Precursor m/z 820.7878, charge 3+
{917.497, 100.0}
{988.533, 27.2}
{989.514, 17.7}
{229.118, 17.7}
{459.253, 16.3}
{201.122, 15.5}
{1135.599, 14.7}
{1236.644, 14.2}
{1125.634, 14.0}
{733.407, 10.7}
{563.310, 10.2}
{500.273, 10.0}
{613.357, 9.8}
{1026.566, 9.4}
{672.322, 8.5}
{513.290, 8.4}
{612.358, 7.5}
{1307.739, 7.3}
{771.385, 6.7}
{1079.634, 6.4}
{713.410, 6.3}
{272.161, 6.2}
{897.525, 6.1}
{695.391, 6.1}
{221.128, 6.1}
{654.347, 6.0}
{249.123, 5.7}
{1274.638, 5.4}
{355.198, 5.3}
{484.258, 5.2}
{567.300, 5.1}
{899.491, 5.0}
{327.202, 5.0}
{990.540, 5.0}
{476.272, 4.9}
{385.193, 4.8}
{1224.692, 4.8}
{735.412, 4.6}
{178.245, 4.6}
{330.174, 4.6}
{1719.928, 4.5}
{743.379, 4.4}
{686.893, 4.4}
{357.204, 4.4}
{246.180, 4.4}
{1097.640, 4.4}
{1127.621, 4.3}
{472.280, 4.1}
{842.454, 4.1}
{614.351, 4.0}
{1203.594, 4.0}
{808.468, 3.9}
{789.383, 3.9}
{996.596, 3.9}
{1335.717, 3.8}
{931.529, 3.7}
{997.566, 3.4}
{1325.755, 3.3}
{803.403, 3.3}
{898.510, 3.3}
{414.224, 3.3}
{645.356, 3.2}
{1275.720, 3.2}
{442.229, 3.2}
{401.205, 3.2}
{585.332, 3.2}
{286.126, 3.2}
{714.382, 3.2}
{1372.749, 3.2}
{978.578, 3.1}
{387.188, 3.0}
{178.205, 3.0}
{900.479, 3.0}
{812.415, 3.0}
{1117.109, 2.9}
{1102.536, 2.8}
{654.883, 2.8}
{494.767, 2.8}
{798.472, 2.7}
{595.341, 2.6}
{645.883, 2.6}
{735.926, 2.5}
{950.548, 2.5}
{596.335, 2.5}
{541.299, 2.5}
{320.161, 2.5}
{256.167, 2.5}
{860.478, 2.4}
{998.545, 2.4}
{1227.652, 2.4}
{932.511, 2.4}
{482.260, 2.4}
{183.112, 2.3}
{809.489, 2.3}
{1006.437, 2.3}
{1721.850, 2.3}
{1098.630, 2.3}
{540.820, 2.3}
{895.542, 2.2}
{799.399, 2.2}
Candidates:
#1 VETGLIKPGMVVTFAPSGLSTEVK	99%
Formula: C111H186N26O34S
Monoisotopic mass: 2459.3345 Da
Share of listed intensity explained: 60%
Cleavages seen: 16 of 23
From protein: Elongation factor 1-alpha (Q8LPC4)
Observed mass: 2459.342 Da
Order taken from the database: V1-E2, T3-G4, P8-G9, P16-S17, G18-L19, T21-E22, V23-K24
Explained peaks: 201.122 [a(2)], 221.128 [internal TF-CO], 229.118 [b(2)], 246.180 [y(2)], 249.123 [internal TF], 272.161 [internal TGL], 320.161 [internal TFA], 355.198 [internal PSGL], 385.193 [internal PGMV], 387.188 [b(4)], 401.205 [internal ETGL], 442.229 [internal PSGLS], 459.253 [y(9) 2+], 472.280 [a(5)], 476.272 [y(4)], 482.260 [b(5)-H2O], 484.258 [internal PGMVV], 494.767 [y(10) 2+], 500.273 [b(5)], 563.310 [y(5)], 595.341 [b(6)-H2O], 613.357 [b(6)], 733.407 [y(7)], 803.403 [y(8)-NH3], 895.542 [b(9)], 899.491 [y(9)-H2O], 900.479 [y(9)-NH3], 917.497 [y(9)], 988.533 [y(10)], 1026.566 [b(10)], 1097.640 [a(11)], 1125.634 [b(11)], 1135.599 [y(11)], 1224.692 [b(12)], 1236.644 [y(12)], 1307.739 [b(13)-H2O], 1325.755 [b(13)], 1335.717 [y(13)], 1719.928 [y(17)]

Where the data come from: The sample material stems from Pyropia haitanensis. Protein cleavage by trypsin. Mass spectrometer Orbitrap Fusion Lumos, fragmentation HCD.